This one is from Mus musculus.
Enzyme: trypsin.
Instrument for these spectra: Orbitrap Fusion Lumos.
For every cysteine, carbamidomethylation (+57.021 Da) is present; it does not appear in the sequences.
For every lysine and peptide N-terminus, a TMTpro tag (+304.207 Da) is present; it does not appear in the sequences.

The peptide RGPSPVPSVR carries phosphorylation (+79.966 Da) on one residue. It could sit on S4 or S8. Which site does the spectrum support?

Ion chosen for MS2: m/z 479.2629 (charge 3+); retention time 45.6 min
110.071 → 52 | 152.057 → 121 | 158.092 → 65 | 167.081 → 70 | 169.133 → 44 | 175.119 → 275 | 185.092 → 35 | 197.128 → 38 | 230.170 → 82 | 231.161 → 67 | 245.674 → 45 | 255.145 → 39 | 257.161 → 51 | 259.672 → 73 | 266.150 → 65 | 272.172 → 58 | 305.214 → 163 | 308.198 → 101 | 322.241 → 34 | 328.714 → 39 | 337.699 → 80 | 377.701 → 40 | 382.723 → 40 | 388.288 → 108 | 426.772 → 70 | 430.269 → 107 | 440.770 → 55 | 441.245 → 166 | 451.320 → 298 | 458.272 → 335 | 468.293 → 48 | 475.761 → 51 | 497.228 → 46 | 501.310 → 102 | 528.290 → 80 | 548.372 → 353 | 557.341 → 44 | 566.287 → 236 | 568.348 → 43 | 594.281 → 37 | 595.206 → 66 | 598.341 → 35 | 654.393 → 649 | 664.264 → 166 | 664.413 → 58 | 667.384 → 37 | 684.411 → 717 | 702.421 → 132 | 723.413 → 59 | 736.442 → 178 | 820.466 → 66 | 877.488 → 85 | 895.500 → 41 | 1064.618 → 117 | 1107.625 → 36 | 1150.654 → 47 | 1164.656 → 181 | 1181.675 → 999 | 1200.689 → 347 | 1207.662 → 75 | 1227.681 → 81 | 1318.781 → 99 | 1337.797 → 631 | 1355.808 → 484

The ions y4+ at 458.272, y5+ at 557.341 and y6+ at 654.393 fit S4 and not S8. The modification is placed on S4, which gives RGPS(+79.97)PVPSVR.

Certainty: 0.99
Ions assigned:
175.119: y1+
458.272: y4+
557.341: y5+
654.393: y6+
231.161: b1++
259.672: b2++
308.198: b3++
158.092: y1-NH3+
257.161: y2-NH3+
441.245: y4-NH3+
723.413: y7-H3PO4+
820.466: y8-H3PO4+
877.488: y9-H3PO4+
501.310: b2-NH3+
684.411: b4-H3PO4+
440.770: b6-H3PO4++
1064.618: b8-H3PO4+
305.214: tag ion